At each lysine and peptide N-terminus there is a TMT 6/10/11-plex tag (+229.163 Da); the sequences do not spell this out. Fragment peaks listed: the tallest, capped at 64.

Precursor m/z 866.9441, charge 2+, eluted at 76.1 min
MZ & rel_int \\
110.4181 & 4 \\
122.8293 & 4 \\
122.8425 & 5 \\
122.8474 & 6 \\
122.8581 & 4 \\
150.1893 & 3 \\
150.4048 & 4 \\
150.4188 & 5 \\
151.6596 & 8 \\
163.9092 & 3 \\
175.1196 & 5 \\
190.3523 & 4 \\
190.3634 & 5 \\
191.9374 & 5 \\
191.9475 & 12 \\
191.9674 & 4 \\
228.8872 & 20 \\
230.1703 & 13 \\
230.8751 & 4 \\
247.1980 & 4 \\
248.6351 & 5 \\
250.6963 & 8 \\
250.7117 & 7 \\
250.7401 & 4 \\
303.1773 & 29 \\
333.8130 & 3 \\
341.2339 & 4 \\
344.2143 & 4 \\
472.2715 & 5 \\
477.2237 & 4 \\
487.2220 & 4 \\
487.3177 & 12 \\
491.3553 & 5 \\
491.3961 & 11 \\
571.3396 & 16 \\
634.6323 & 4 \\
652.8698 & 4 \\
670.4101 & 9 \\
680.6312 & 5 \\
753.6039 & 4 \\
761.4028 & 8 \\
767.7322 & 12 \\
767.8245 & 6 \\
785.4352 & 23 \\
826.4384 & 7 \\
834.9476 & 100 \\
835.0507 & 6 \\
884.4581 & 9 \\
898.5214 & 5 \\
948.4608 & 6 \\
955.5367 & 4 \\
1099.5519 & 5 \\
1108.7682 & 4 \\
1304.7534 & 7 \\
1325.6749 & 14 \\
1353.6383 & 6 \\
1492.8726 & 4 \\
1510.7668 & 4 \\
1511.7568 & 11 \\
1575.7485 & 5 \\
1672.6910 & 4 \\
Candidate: NQVVDLGVNM[Oxidation]DGAR [very strong]
Calculated mass: 1731.8777 Da
Mass error: -2.3 ppm
Bonds covered: 9 of 13
Measured neutral mass: 1731.874 Da
Stretches of unproven order: V8-D11, G12-A13
Peaks accounted for:
mz,ion
175.12,y1
303.18,y3
948.46,y9
344.21,b1
472.27,b2
571.34,b3
670.41,b4
785.44,b5
898.52,b6
955.54,b7
884.46,y9-CH4SO
1325.67,y13-CH4SO
834.95,p-CH4SO^2
230.17,tag ion

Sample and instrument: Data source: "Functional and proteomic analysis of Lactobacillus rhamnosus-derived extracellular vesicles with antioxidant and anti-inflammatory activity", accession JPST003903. Species of origin: Lacticaseibacillus rhamnosus. The study compares the proteomes of naturally secreted extracellular vesicles (EVs) and artificially generated cell-derived vesicles (CDVs) from a water kefir isolate of Lactobacillus rhamnosus. The vesicle types were also compared in antioxidant and anti-inflammatory cell assays. Six samples were TMT 6-plex labelled and pooled into one LC-MS/MS run. Sample details: strain: BS-Pro-8 (KCTC 15876BP); material: bacterial vesicles (extracellular vesicles and cell-derived vesicles, pooled); method: TMT 6-plex, nano-LC C18, Orbitrap Exploris 480; tmt channels: extracellular vesicles and cell-derived vesicles. Enzyme: trypsin. Method used for fragmentation: HCD.